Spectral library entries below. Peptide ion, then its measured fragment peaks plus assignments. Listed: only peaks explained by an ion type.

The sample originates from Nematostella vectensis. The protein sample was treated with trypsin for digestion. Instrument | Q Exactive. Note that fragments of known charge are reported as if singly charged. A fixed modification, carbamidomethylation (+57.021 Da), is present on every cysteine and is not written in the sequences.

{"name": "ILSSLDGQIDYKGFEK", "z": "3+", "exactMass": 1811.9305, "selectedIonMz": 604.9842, "mass": [129.1023, 130.0866, 136.0756, 147.0762, 147.1127, 173.1289, 175.0718, 183.1129, 186.0873, 199.1804, 201.1234, 227.1752, 229.1187, 242.1499, 258.1441, 270.1446, 276.1551, 288.1559, 301.1123, 314.2073, 316.1497, 383.2284, 386.2050, 403.1819, 414.1987, 423.2217, 480.2451, 500.2637, 555.2859, 555.7759, 590.3329, 608.3411, 697.8541, 771.4022, 784.8839, 868.4128, 886.4286, 999.5134, 1127.5765, 1184.5927, 1282.6021, 1299.6202, 1412.7041, 1499.7380, 1569.7458, 1586.7667, 1681.8279, 1699.8594], "intensity": [0.208, 0.093, 0.094, 0.045, 0.146, 0.118, 0.077, 0.018, 0.046, 0.860, 0.093, 0.292, 0.069, 0.017, 0.062, 0.170, 0.055, 0.034, 0.059, 0.037, 0.051, 0.018, 0.034, 0.084, 0.062, 0.034, 0.285, 0.016, 0.035, 0.017, 0.044, 0.114, 0.016, 0.251, 0.061, 0.015, 0.379, 0.358, 0.040, 0.600, 0.061, 0.544, 0.252, 0.258, 0.098, 1.000, 0.037, 0.113], "assignment": ["y1-18", "y1-17", "imm Y", "internal SS-28", "y1", "internal LS-28", "internal SS", "internal LS-18", "internal GQ", "a2", "internal LS", "b2", "internal LD", "internal QI", "y2-18", "internal LSS-18", "y2", "internal LSS", "internal DGQ", "b3", "internal SLD", "b4-18", "y6(2+)", "internal SSLD", "internal LDGQ", "y3", "y4", "y8(2+)", "y9-18(2+)", "y9-17(2+)", "y5-18", "y5", "y12-18(2+)", "y6", "y14-18(2+)", "y7-18", "y7", "y8", "y9", "y10", "y11-17", "y11", "y12", "y13", "y14-17", "y14", "y15-18", "y15"]}
Confidence in the match: secure, 99%

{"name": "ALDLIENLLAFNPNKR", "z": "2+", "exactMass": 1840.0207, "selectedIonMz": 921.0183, "mass": [157.1336, 175.1190, 185.1282, 201.1234, 228.1340, 229.1182, 243.1330, 300.1553, 342.2019, 357.1761, 385.2440, 413.2397, 498.3275, 514.3100, 526.3243, 628.3522, 637.3524, 655.3623, 658.3583, 752.3813, 769.4064, 775.4182, 828.9545, 846.4568, 865.4651, 882.4927, 959.5407, 995.5707, 1072.6283, 1169.6429, 1186.6704, 1298.6923, 1315.7115, 1411.7805, 1428.7894, 1541.8812, 1841.0244], "intensity": [0.041, 0.078, 0.041, 0.032, 0.021, 0.031, 0.017, 0.326, 0.035, 0.023, 0.105, 0.241, 0.033, 0.174, 0.059, 0.157, 0.018, 0.039, 0.038, 0.050, 0.074, 0.193, 0.030, 0.375, 0.045, 0.105, 0.344, 0.024, 0.075, 0.010, 0.204, 0.053, 0.376, 0.010, 0.114, 0.076, 1.000], "assignment": ["a2", "y1", "b2", "internal LD-28", "internal NL", "internal LD", "internal IE", "b3", "internal LDL", "internal IEN", "a4", "b4", "a5", "y4", "b5", "y5", "b6-18", "b6", "y11(2+)", "b7-17", "b7", "y6", "y14(2+)", "y7", "b8-17", "b8", "y8", "b9", "y9", "y10-17", "y10", "y11-17", "y11", "y12-17", "y12", "y13", "p"]}
Confidence in the match: secure, 99%

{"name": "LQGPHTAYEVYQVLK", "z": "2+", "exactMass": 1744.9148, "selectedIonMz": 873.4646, "mass": [129.1024, 130.0863, 136.0757, 147.1128, 225.1233, 235.1187, 239.1141, 242.1498, 242.1869, 260.1970, 292.1287, 299.1711, 359.2651, 391.1959, 393.1882, 487.3247, 505.2870, 533.2803, 634.3339, 650.3877, 687.3602, 705.3660, 749.4528, 868.4276, 878.4997, 997.4728, 1041.5657, 1078.5352, 1096.5406, 1112.5981, 1213.6309, 1259.6067, 1332.6873, 1350.7013, 1359.6660, 1370.6470, 1387.6665, 1429.7507, 1447.7609, 1486.7344, 1486.7545, 1504.7776, 1614.8098, 1632.8184, 1745.9194], "intensity": [0.086, 0.037, 0.116, 0.095, 0.018, 0.026, 0.014, 0.034, 0.020, 0.133, 0.089, 0.016, 0.061, 0.034, 0.013, 0.029, 0.015, 0.035, 0.028, 0.050, 0.011, 0.030, 0.013, 0.036, 0.030, 0.117, 0.053, 0.021, 0.275, 0.080, 0.060, 0.158, 0.058, 0.085, 0.017, 0.017, 0.201, 0.027, 0.058, 0.034, 0.078, 0.178, 0.088, 0.017, 1.000], "assignment": ["y1-18", "y1-17", "imm Y", "y1", "b2-17", "internal PH", "internal HT", "b2", "y2-18", "y2", "internal YQ", "b3", "y3", "internal VYQ", "internal GPHT", "y4", "a5", "b5", "b6", "y5", "b7-18", "b7", "y6", "b8", "y7", "b9", "y8", "b10-18", "b10", "y9", "y10", "b11", "y11-18", "y11", "a12", "b12-17", "b12", "y12-18", "y12", "b13", "y13-18", "y13", "y14-18", "y14", "p"]}
Confidence in the match: secure, 99%

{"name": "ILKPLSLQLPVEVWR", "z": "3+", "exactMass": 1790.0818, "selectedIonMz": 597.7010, "mass": [159.0917, 169.1340, 173.1295, 175.1190, 183.1130, 183.1496, 197.1286, 199.1805, 201.1229, 211.1440, 227.1750, 242.1487, 280.1658, 298.1761, 326.1727, 344.1721, 361.1974, 383.2647, 425.2401, 460.2678, 589.3100, 688.3768, 765.5184, 768.4037, 785.4293, 893.5845, 898.5148, 1006.6672, 1026.5673], "intensity": [0.074, 0.074, 0.017, 0.069, 0.021, 0.034, 0.057, 0.088, 0.044, 0.023, 0.037, 0.030, 0.010, 0.021, 0.031, 0.018, 0.027, 0.017, 0.018, 0.046, 0.150, 0.113, 0.047, 0.010, 1.000, 0.099, 0.129, 0.022, 0.035], "assignment": ["imm W", "b3-18(2+)", "internal LS-28", "y1", "internal LS-18", "internal PL-28", "internal PV", "a2", "internal LS", "internal PL", "b2", "internal LQ", "internal PLS-18", "internal PLS", "internal PVE", "y2-17", "y2", "b7(2+)", "internal PVEV", "y3", "y4", "y5", "b7", "y6-17", "y6", "b8", "y7", "b9", "y8"]}
Confidence in the match: secure, 99%

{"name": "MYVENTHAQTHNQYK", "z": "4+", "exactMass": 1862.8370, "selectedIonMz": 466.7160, "mass": [129.1024, 130.0862, 136.0757, 147.1127, 201.1236, 229.1178, 235.1440, 239.1127, 263.1384, 267.1162, 295.1110, 310.1762, 421.2075, 482.2006, 552.2779, 662.3119, 689.3377, 776.3644, 790.3815, 901.4100, 918.4365, 989.4781, 1126.5374, 1227.5840, 1341.6300, 1452.6544, 1470.6696, 1569.7391], "intensity": [0.465, 0.129, 1.000, 0.152, 0.187, 0.081, 0.560, 0.039, 0.040, 0.672, 0.034, 0.081, 0.039, 0.026, 0.151, 0.028, 0.110, 0.027, 0.119, 0.033, 0.089, 0.241, 0.356, 0.111, 0.287, 0.533, 0.636, 0.287], "assignment": ["y1-18", "y1-17", "imm Y", "y1", "internal VE-28", "internal VE", "internal YV-28", "internal TH", "internal YV", "a2", "b2", "y2", "y3-17", "internal ENTH", "y4", "y11-18(2+)", "y5", "y13-18(2+)", "y6", "y7-17", "y7", "y8", "y9", "y10", "y11", "y12-18", "y12", "y13"]}
Confidence in the match: secure, 99%